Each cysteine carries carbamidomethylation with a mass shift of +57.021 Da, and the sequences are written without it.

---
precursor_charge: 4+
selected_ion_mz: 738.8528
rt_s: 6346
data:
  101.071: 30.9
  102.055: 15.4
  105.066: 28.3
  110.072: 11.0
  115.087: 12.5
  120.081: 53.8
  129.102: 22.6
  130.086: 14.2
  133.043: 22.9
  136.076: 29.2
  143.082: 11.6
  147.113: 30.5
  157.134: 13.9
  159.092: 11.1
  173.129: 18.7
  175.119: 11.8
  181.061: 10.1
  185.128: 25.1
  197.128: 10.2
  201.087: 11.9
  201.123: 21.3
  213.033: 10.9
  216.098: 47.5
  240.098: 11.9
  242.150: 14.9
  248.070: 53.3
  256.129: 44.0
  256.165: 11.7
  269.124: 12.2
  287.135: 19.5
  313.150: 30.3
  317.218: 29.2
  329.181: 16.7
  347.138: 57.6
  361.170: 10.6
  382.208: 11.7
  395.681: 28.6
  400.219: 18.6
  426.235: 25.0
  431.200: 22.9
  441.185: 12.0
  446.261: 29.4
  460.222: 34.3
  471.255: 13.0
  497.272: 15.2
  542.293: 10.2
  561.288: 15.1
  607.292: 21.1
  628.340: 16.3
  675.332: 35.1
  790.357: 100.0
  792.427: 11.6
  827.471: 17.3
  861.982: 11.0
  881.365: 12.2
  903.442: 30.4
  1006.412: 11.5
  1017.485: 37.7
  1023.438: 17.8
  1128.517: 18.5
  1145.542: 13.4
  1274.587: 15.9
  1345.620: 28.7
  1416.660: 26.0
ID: SCVLFNCAALASQIAAEQNLDNDEGLK picked at isotope +1
Reliability: highly likely
PTMs: only the fixed ones
Monoisotopic mass: 2950.3801 Da
Share of listed intensity explained: 71%
Neutral mass: 2951.382 Da (M+1 peak)
Peak labels: y7 (790.357), b3 (347.138), Imm-F (120.081), b2 (248.070), SQ internal (216.098), y9 (1017.485), y6 (675.332), b4 (460.222), Imm-Q (101.071), y1 (147.113), y8 (903.442), y4 (446.261), y3 (317.218), y12 (1345.620), y7²⁺ (395.681), y13 (1416.660), AL internal (185.128), Imm-C(cam) (133.043), y1-H2O (129.102), b5 (607.292), ASQ internal (287.135), LASQ internal (400.219), y10-NH3 (1128.517), b9 (1023.438), SQI internal (329.181), y11 (1274.587), Imm-E (102.055), y5 (561.288), QI internal (242.150), y1-NH3 (130.086), AL-CO internal (157.134), y10 (1145.542), AA-CO internal (115.087), b7 (881.365), ASQ-H2O internal (269.124), AE internal (201.087), AAL internal (256.165), AA internal (143.082), b9-NH3 (1006.412)

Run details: Organism(s): Homo sapiens. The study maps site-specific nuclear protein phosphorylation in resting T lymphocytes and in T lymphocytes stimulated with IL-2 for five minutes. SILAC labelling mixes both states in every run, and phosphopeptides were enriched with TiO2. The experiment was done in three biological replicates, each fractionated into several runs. Recorded for this sample: material: T lymphocyte nuclei; silac mix: resting vs IL-2 stimulated 5 min. Protease: trypsin. Fragmentation = HCD.